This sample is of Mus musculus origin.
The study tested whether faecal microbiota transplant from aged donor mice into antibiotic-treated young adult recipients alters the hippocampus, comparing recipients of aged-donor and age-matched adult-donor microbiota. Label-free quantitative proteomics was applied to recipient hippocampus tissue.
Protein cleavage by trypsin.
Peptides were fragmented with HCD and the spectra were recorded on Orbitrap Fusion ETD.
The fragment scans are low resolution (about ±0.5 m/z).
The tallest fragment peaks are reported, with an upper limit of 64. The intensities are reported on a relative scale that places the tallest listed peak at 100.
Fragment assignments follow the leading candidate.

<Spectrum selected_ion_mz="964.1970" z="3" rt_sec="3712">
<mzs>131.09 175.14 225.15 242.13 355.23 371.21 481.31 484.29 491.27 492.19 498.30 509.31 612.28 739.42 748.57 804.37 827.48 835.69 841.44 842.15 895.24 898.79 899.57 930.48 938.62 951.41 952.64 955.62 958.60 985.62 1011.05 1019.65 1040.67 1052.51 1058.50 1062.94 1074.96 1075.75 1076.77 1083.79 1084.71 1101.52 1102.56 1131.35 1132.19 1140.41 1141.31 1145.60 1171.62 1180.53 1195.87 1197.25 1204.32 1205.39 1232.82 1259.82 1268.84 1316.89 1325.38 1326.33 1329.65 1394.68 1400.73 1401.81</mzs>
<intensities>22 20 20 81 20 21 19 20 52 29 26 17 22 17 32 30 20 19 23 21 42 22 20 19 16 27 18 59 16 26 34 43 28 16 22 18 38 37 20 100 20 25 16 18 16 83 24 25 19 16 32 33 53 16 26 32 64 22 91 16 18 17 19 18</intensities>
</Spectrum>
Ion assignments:
175.14: y1
930.48: y7
1058.50: y8
1171.62: y9
898.79: y14^2+
955.62: y15^2+
1019.65: y16^2+
1083.79: y17^2+
1140.41: y18^2+
1204.32: y19^2+
1268.84: y20^2+
1325.38: y21^2+
242.13: b2
355.23: b3
484.29: b4
612.28: b5
1131.35: y18-H2O^2+
225.15: b2-NH3
Assignment: LQLEQIQQLQQQLQLQLEEQKQR
How sure: 99%
Alternative assignments: none found
Modified residues: none
Elemental formula: C124H212N38O41
Calculated monoisotopic mass: 2889.5672 Da
Share of listed intensity explained: 41%
Bonds covered: 12 of 22
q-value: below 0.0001
Measured neutral mass: 2889.569 Da
Order not fixed by the main ion series: L1-Q2, Q10-Q14, L17-Q22